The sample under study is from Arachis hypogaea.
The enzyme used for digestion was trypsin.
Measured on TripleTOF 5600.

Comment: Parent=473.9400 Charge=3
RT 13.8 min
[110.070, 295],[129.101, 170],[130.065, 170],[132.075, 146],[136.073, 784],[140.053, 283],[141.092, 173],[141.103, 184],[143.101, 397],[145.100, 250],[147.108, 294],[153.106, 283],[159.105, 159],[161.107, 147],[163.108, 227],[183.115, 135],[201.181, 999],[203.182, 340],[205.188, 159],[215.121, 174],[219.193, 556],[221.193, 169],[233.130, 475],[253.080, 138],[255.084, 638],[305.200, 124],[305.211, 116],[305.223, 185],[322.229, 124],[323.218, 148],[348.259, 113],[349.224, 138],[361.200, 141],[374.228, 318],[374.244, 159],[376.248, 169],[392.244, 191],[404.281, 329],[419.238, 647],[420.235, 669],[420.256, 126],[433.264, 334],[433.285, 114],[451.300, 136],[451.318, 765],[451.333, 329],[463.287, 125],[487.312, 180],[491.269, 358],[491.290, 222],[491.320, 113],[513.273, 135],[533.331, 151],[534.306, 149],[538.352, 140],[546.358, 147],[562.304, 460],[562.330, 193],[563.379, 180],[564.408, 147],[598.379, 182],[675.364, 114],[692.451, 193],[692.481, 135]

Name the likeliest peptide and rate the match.
(itraq8)-DAAPYFK(itraq8) 0.95

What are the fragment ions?
y1 451.318, y2 598.379, b1 420.235, b2 491.269, b3 562.304, a1 392.244, a2 463.287, a3 534.306, imm. Y 136.073, intact tag 305.211

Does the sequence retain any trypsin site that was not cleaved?
No, none.